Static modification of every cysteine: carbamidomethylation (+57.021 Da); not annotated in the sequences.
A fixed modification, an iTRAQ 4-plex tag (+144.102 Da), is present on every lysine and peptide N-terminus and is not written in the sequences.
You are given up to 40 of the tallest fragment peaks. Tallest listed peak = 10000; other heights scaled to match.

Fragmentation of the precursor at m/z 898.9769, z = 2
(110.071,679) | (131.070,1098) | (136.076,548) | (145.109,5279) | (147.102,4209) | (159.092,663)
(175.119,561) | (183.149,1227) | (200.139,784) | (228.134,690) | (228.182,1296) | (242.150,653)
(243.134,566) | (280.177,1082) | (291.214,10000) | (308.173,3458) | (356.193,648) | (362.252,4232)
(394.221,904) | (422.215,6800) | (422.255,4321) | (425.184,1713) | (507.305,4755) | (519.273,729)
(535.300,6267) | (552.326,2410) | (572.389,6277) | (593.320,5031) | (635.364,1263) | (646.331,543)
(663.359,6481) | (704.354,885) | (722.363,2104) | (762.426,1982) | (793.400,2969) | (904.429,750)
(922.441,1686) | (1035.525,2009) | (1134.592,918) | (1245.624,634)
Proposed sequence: YNLQVLEAEGNMK (prob. 99%)
PTMs: only the fixed ones; Calculated mass: 1795.9382 Da; Precursor mass error: +0.6 ppm; Intensity explained: 75%; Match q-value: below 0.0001; Protein match: FAD synthase (Flad1, Q8R123); Location: 361-373
Fragment assignments: y(1) at 291.214, b(2) at 422.215, b(4) at 663.359, b(3) at 535.300, tag ion at 145.109, y(4) at 593.320, a(3) at 507.305, y(2) at 422.255, b(1) at 308.173, y(6) at 793.400, y(5) at 722.363, y(8) at 1035.525, b(5) at 762.426, y(7) at 922.441, a(4) at 635.364, a(1) at 280.177, y(9) at 1134.592, a(2) at 394.221, y(5)-H2O at 704.354, int. NL-CO at 200.139, y(7)-H2O at 904.429, y(3)-NH3 at 519.273, int. NL at 228.134, int. LQ at 242.150, int. NLQ at 356.193, y(10)-NH3 at 1245.624, int. LE at 243.134, imm. Y at 136.076, b(4)-NH3 at 646.331

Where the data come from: Source species: Mus musculus. Conditions of this sample: material: sperm; itraq mix: Cmtm4 knockout and wild type. Digest: trypsin. Measured on Q Exactive.